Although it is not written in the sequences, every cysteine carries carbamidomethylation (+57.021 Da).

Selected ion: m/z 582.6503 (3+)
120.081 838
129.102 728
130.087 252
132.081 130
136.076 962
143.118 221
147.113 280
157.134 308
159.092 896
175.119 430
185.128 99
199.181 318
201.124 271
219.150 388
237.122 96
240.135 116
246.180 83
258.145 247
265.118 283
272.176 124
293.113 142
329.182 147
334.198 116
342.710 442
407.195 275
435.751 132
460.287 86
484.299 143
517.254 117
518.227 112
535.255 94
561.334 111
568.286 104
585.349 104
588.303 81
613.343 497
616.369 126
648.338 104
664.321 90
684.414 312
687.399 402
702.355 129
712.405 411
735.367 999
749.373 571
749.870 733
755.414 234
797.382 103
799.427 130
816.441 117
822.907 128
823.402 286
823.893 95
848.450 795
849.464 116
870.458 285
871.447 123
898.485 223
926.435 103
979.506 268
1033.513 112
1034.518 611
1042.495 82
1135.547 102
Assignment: RKAQEVWLSLQMEK
ID confidence: very strong, 99%
PTMs: none; Molecular formula: C77H128N22O22S; Theoretical neutral mass: 1744.9294 Da; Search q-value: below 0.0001; Protein: Penicillin-binding protein PBP1A (pbp1a, A0AAX1K0V0); Residues: 176-189; Residues whose order the peaks leave open: R1-Q4, M12-E13
Annotation:
120.081 838 ?
129.102 728 y1-H2O
130.087 252 y1-NH3
132.081 130 ?
136.076 962 ?
143.118 221 ?
147.113 280 y1
157.134 308 ?
159.092 896 immonium W
175.119 430 ?
185.128 99 ?
199.181 318 ?
201.124 271 ?
219.150 388 ?
237.122 96 ?
240.135 116 ?
246.180 83 ?
258.145 247 y2-H2O
265.118 283 ?
272.176 124 ?
293.113 142 ?
329.182 147 SLQ internal
334.198 116 ?
342.710 442 ?
407.195 275 y3
435.751 132 ?
460.287 86 ?
484.299 143 b4
517.254 117 ?
518.227 112 y4-NH3
535.255 94 y4
561.334 111 ?
568.286 104 ?
585.349 104 a5
588.303 81 ?
613.343 497 b5
616.369 126 ?
648.338 104 y5
664.321 90 ?
684.414 312 a6
687.399 402 ?
702.355 129 ?
712.405 411 b6
735.367 999 y6
749.373 571 ?
749.870 733 ?
755.414 234 ?
797.382 103 ?
799.427 130 ?
816.441 117 ?
822.907 128 ?
823.402 286 ?
823.893 95 ?
848.450 795 y7
849.464 116 ?
870.458 285 ?
871.447 123 ?
898.485 223 b7
926.435 103 ?
979.506 268 ?
1033.513 112 ?
1034.518 611 y8
1042.495 82 ?
1135.547 102 ?

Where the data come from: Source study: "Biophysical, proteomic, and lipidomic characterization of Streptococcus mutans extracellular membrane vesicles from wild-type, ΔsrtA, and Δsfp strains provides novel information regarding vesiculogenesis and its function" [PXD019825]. Sampled organism(s): Streptococcus mutans serotype C. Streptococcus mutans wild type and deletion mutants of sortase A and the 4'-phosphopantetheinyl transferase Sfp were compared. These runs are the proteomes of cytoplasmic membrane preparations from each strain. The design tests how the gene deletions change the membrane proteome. Recorded for this sample: material: cytoplasmic membrane; medium: Terleckyj defined medium; genotype: srtA deletion. Digestion of the proteins employed trypsin. MS used: Q Exactive HF.